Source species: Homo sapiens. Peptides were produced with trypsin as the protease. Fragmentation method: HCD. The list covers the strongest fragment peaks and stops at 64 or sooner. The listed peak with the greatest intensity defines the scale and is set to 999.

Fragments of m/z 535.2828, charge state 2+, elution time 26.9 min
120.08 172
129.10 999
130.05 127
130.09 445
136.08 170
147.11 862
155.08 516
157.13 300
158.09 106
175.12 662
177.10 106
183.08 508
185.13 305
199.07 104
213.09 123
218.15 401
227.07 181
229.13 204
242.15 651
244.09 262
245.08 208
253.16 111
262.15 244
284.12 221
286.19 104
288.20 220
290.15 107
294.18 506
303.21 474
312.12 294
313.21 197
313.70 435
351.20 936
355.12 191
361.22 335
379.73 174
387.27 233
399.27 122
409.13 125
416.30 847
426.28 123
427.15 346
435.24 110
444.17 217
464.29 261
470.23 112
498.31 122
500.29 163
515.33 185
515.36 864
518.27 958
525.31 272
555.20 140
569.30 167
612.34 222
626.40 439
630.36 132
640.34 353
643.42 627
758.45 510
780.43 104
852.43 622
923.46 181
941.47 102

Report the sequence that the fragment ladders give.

The precursor, m/z 535.2828 with charge state 2+, has neutral mass 1068.551 Da.

y fragments, read from the C-terminus, starting with one water and one proton (19.018):
y1 147.11: +128.09 = K
y2 303.21: +156.10 = R
y3 416.30: +113.09 = L/I
y4 515.36: +99.06 = V
y5 643.42: +128.06 = Q
y6 758.45: +115.03 = D
The last y ion falls 311.11 short of MH+, which corresponds to an open gap

From a start of one proton (1.007), the b ions read from the N-terminal end:
b? 183.08: +182.07 = an open gap
b? 312.12: +129.04 = E
b? 427.15: +115.03 = D
b? 555.20: +128.05 = Q
b? 923.46: +368.26 = an open gap
End of the b ladder to MH+ - H2O: 128.09 = K

These singly charged ions give only part of the sequence: [182.07]EDQVLRK. I and L are not distinguished.

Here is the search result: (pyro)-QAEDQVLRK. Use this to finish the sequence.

182.07: (pyro)-QA, 182.069 by calculation
Peptide mass: 1068.556 Da (calculated).

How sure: 0.99
Marked peaks:
- 129.10: y1-H2O
- 130.09: y1-NH3
- 147.11: y1
- 155.08: a2
- 183.08: b2
- 227.07: int ED-H2O
- 244.09: int DQ
- 245.08: int ED
- 284.12: a3
- 286.19: y2-NH3
- 303.21: y2
- 312.12: b3
- 313.70: y5-NH3 2+
- 379.73: y6 2+
- 399.27: y3-NH3
- 409.13: b4-H2O
- 416.30: y3
- 427.15: b4
- 435.24: y7-H2O 2+
- 444.17: int AEDQ
- 515.36: y4
- 555.20: b5
- 626.40: y5-NH3
- 643.42: y5
- 758.45: y6
- 923.46: b8